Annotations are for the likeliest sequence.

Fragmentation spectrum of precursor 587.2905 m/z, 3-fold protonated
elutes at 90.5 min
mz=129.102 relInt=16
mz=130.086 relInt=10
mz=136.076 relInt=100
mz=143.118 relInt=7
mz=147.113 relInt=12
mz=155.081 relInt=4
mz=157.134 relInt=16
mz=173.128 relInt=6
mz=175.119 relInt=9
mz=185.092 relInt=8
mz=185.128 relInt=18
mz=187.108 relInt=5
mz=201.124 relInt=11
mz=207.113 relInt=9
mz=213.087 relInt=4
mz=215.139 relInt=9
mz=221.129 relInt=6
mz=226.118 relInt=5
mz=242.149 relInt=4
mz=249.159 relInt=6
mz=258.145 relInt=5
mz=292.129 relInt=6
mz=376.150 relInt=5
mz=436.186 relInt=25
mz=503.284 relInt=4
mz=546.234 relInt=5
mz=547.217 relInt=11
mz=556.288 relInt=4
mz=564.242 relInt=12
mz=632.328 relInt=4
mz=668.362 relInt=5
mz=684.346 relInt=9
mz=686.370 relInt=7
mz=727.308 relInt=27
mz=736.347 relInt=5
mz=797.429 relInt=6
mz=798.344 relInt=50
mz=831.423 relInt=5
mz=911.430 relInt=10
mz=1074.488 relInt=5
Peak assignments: 147.113 y1+; 436.186 y3+; 564.242 y4+; 727.308 y5+; 798.344 y6+; 911.430 y7+; 1074.488 y8+; 185.128 b2+; 686.370 b7+; 129.102 y1-H2O+; 130.086 y1-NH3+; 258.145 y2-H2O+; 546.234 y4-H2O+; 547.217 y4-NH3+; 668.362 b7-H2O+; 831.423 b8-H2O+; 157.134 a2+; 215.139 int LT; 292.129 int YQ; 136.076 imm. Y
Possible identities: {"LALTSAEYLAYQC(cam)EK": "99%"}
PTMs: carbamidomethylation on C13; Elemental formula: C78H122N18O26S; Error: -0.1 ppm; Matched intensity: 74%; Bond coverage: 8 of 14; Order not fixed by the main ion series: L1-A2, L3-E7, C13-E14

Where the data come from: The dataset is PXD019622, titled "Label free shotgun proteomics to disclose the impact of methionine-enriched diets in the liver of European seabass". Species: Dicentrarchus labrax. Enzyme: trypsin. Spectra were acquired on Q Exactive.